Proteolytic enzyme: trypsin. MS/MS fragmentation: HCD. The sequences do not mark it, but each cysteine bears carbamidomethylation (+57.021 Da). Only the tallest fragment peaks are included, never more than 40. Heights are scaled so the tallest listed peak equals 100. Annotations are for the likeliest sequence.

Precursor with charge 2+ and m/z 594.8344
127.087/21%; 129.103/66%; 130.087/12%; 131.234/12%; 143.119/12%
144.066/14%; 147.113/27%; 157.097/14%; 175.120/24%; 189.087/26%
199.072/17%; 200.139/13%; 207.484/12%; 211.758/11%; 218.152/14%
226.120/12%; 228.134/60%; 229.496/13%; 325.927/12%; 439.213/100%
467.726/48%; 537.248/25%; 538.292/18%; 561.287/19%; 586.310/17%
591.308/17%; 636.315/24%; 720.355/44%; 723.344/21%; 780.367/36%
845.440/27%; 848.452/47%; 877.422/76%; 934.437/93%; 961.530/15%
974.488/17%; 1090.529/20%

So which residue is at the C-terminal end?
Arginine, written R.

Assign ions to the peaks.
{"175.120": "y1 +R", "591.308": "y5", "720.355": "y6 +E", "848.452": "y7 +K", "961.530": "y8 +I", "538.292": "y9(2+) +N", "228.134": "b2 +LN", "200.139": "a2"}

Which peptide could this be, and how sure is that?
LNIKEESISR
P(correct): 0.99
Other contenders: none found
Likely also present: VGVGPGSVCTTR, 2+, precursor 595.30. Ions: b2 157.097, y4 537.248, y5 636.315, y6 723.344, y7 780.367, y8 877.422, y11 1090.529